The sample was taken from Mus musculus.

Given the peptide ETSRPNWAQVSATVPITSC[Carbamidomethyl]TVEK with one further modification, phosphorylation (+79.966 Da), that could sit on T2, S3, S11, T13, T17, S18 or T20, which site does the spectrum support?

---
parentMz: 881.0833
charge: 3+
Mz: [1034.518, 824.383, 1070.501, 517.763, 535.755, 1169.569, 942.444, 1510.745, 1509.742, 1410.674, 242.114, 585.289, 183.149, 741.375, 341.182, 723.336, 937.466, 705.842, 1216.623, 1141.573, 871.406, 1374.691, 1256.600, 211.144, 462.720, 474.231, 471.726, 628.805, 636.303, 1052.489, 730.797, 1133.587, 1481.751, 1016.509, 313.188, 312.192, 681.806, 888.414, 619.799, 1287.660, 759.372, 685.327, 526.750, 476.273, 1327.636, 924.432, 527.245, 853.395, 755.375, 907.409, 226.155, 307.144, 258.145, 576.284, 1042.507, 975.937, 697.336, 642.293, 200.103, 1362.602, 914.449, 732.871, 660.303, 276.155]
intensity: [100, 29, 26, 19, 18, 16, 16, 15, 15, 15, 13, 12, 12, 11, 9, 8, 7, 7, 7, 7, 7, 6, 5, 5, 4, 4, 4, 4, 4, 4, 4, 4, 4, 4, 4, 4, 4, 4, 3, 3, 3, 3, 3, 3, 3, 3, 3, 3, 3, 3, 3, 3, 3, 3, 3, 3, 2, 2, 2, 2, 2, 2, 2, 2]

The location is T13: ETSRPNWAQVSAT[Phospho]VPITSC[Carbamidomethyl]TVEK. The modification must be on T13, not on S11, to fit b11++ at 628.805 and b12 at 1327.636. Checked against y9++ at 517.763, y7 at 824.383 and y8 at 937.466: T13 fits, no fit for T17. Take y9++ at 517.763, y6 at 723.336 and y7 at 824.383: this evidence fits T13 and not S18.

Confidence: 95%
Ion assignments: 183.149 -> PI-CO internal; 200.103 -> AQ internal; 211.144 -> PI internal; 258.145 -> y2-H2O; 276.155 -> y2; 312.192 -> PIT internal; 462.720 -> b8-H2O++; 471.726 -> b8++; 474.231 -> b4; 476.273 -> y4; 517.763 -> y9++; 526.750 -> b9-H2O++; 527.245 -> b9-NH3++; 535.755 -> b9++; 576.284 -> b10-H2O++; 585.289 -> b10++; 619.799 -> b11-H2O++; 628.805 -> b11++; 636.303 -> y5; 660.303 -> PITSC[Carbamidomethyl]T internal; 685.327 -> b6; 705.842 -> b13-H3PO4++; 723.336 -> y6; 755.375 -> b14-H3PO4++; 824.383 -> y7; 853.395 -> b7-H2O; 871.406 -> b7; 914.449 -> a8; 924.432 -> b8-H2O; 937.466 -> y8; 942.444 -> b8; 1016.509 -> y9-H2O; 1034.518 -> y9; 1042.507 -> a9; 1052.489 -> b9-H2O; 1070.501 -> b9; 1133.587 -> y10; 1141.573 -> a10; 1169.569 -> b10; 1216.623 -> y11-H3PO4; 1256.600 -> b11; 1287.660 -> y12-H3PO4; 1327.636 -> b12; 1374.691 -> y13-H3PO4; 1410.674 -> b13-H3PO4; 1509.742 -> b14-H3PO4; 1510.745 -> b14-H3PO4 iso1